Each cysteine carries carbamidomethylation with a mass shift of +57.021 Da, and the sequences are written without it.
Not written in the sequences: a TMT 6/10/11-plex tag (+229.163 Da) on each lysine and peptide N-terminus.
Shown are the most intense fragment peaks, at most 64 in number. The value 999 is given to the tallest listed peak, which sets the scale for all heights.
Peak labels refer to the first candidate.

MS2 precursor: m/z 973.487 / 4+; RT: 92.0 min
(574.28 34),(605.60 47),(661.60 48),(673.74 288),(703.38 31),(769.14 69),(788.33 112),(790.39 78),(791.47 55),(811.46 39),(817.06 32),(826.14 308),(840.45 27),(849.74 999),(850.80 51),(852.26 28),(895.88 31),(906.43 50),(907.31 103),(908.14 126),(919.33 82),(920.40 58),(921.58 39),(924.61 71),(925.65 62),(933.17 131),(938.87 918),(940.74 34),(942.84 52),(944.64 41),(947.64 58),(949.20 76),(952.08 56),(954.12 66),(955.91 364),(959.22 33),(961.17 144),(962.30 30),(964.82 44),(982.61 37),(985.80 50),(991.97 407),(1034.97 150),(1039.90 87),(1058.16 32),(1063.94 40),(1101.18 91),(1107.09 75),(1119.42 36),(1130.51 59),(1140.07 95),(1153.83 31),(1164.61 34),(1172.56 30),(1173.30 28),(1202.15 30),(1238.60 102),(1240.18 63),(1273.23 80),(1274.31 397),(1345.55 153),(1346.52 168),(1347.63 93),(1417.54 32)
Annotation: 991.97 b14 2+ or b24 3+ | 955.91 y18 2+ or b13 2+ | 826.14 b19 3+ | 673.74 b8 2+ or y12 2+ | 1346.52 b8 | 1345.55 y12 | 788.33 b18 3+ | 907.31 y17 2+ or b12 2+ | 1238.60 b19 2+ | 1347.63 b8 iso1 | 1039.90 b15 2+ or y20 2+ | 919.33 y8 | 1273.23 y24 2+ | 790.39 y7 | 920.40 y8 iso1 | 811.46 b3-H2O | 1119.42 y10 | 574.28 y5 | 703.38 y6
Rank 1: KLEESGEDSHQDPAPPEGLAPESLESEATNLR (0.99)
PTMs: only the fixed ones | Formula: C159[13C]8H266N42[15N]2O62 | Theoretical neutral mass: 3889.9223 Da | Share of listed intensity explained: 36% | Bonds covered: 9 of 31 | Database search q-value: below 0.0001 | Organism: Mus musculus | Residues whose order the peaks leave open: K1-D8, S9-G18, P21-E22, S23-L24, A28-R32

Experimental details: Sample: Mus musculus. The protease here was trypsin. Fragmentation method: CID. Low-resolution MS/MS; allow 0.5 m/z on fragment masses.